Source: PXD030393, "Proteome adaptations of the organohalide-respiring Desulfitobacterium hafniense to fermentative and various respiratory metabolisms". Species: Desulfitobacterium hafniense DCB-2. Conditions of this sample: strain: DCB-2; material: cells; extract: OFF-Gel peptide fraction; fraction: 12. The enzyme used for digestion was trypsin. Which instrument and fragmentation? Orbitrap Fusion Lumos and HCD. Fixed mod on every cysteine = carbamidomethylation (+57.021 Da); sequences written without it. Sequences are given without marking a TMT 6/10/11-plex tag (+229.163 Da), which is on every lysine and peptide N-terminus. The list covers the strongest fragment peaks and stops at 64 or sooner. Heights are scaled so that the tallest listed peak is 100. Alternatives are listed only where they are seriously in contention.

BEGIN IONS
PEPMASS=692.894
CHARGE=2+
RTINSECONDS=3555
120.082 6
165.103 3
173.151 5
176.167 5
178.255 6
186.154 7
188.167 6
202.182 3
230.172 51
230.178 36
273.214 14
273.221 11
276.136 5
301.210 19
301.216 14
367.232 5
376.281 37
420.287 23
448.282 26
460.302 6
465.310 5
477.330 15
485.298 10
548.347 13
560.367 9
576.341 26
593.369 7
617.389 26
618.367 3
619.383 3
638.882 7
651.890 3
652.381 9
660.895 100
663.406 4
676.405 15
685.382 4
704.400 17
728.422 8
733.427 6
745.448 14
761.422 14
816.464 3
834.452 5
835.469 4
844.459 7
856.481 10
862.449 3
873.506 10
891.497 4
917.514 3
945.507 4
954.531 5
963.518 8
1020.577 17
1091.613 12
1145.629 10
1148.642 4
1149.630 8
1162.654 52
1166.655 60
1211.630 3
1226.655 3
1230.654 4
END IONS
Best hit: AFQQGM[+15.9949]TK [0.99]
PTMs: oxidation on M6
Molecular formula: C55[13C]8H103N13[15N]2O17S
Matched intensity: 56%
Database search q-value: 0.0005
Species: Desulfitobacterium hafniense
Precursor neutral mass: 1383.773 Da
Order not shown by the fragments: none
Explained peaks:
120.082,immonium F
230.172,intact tag
273.214,a1
301.210,b1
376.281,y1
420.287,a2
448.282,b2
460.302,y2-NH3
477.330,y2
548.347,a3
560.367,y3-CH4SO
576.341,b3
617.389,y4-CH4SO
660.895,prec-CH4SO 2+
676.405,a4
704.400,b4
733.427,a5
745.448,y5-CH4SO
761.422,b5
844.459,b6-CH4SO
873.506,y6-CH4SO
945.507,b7-CH4SO
1020.577,y7-CH4SO